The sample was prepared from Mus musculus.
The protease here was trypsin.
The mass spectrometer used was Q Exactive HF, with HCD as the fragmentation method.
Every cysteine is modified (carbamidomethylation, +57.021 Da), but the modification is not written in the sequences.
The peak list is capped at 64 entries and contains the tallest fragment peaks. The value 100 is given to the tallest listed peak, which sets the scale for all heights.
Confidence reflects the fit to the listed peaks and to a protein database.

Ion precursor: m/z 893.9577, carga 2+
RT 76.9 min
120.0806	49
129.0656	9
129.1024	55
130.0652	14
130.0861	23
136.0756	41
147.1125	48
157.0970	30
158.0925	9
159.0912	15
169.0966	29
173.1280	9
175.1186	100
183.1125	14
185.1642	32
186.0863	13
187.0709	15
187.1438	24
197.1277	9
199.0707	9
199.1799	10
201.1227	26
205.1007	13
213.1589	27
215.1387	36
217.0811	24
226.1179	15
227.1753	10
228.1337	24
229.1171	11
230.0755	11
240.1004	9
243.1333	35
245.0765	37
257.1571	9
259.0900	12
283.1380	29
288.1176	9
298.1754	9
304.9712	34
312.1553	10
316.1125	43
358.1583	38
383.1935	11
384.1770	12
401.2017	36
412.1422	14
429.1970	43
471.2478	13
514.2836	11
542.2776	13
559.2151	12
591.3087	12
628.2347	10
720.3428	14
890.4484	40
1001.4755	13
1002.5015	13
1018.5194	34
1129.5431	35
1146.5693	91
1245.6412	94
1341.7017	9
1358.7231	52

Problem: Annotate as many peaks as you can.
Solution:
| m/z | ion |
|---|---|
| 158.0925 | y1-NH3 |
| 175.1186 | y1 |
| 187.0709 | b2 |
| 288.1176 | a3 |
| 316.1125 | b3 |
| 358.1583 | N[Deamidated]EI internal |
| 401.2017 | a4 |
| 429.1970 | b4 |
| 514.2836 | a5 |
| 542.2776 | b5 |
| 591.3087 | y5 |
| 720.3428 | y6 |
| 890.4484 | y8 |
| 1018.5194 | y9 |
| 1129.5431 | y10-NH3 |
| 1146.5693 | y10 |
| 1245.6412 | y11 |
| 1341.7017 | y12-NH3 |
| 1358.7231 | y12 |

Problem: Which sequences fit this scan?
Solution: AN[Deamidated]EILVQQGLESLTDR
Confidence in the match: firm

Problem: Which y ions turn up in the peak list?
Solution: y1, y5, y6, y8, y9, y10, y11 and y12.